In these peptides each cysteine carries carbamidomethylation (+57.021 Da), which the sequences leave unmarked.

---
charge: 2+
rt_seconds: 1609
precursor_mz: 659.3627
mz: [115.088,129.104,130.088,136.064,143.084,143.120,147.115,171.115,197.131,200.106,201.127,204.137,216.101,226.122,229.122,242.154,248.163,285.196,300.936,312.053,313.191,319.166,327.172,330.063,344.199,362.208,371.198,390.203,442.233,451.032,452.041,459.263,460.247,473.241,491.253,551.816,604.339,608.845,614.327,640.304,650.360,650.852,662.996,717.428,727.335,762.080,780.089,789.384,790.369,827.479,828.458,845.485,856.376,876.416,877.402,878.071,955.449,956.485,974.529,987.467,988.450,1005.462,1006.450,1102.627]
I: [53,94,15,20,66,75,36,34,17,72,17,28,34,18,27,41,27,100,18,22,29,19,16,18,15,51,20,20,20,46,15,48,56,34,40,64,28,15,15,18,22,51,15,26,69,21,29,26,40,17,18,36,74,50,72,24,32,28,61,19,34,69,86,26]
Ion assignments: 147.115: y1, 362.208: y3, 491.253: y4, 604.339: y5, 717.428: y6, 845.485: y7, 974.529: y8, 1102.627: y9, 551.816: y9(2+), 608.845: y10(2+), 216.101: b2, 344.199: b3, 473.241: b4, 827.479: b7, 129.104: y1-18, 130.088: y1-17, 828.458: y7-17, 327.172: b3-17, 650.360: prec-18(2+), 650.852: prec-17(2+), 371.198: int. EQL
Hits: {"TNKEQLIESQK": "99%"}
PTMs: none | Elemental formula: C55H96N16O21 | Monoisotopic mass: 1316.6936 Da | Protein: Tyrosine-protein kinase CpsD (RAK27_08225, A0AAW9K4L9) | Residues: 6-16 | Neutral mass: 1316.711 Da

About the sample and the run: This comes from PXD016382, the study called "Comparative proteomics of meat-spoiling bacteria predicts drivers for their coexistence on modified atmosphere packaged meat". Recorded for this sample: material: bacterial cells; medium: meat simulation medium; time: exponential growth phase. The proteins had been digested by trypsin. Instrument: Q Exactive HF-X; fragmentation: HCD.